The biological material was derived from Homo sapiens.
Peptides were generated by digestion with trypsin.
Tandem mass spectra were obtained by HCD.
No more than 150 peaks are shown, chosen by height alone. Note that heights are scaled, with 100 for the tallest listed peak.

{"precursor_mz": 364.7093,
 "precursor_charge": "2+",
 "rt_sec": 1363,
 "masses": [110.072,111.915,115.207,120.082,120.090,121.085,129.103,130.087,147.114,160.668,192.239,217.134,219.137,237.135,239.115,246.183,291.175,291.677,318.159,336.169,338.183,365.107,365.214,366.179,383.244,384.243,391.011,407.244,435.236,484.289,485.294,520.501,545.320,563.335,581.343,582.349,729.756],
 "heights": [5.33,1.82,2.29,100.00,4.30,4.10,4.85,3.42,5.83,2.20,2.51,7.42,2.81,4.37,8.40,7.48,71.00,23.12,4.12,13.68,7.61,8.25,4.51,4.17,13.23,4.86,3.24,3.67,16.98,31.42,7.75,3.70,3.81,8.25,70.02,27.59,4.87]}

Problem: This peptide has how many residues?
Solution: Length: 6 residues.

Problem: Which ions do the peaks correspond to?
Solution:
110.072: imm. H
120.082: imm. F
121.085: imm. F 13C
129.103: y1-H2O
130.087: y1-NH3
147.114: y1
217.134: a2
237.135: int(HV)
239.115: int(TH)
246.183: y2
291.175: y5++
291.677: y5++ 13C
318.159: int(PTH-H2O)
336.169: int(PTH)
338.183: int(THV)
383.244: y3
435.236: int(PTHV)
484.289: y4
485.294: y4 13C
563.335: y5-H2O
581.343: y5
582.349: y5 13C

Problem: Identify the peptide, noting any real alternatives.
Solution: FPTHVK
P(correct): 0.99

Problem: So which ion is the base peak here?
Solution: What appears at m/z 120.082 is imm. F, namely the immonium ion of phenylalanine.

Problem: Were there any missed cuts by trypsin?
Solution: No missed sites.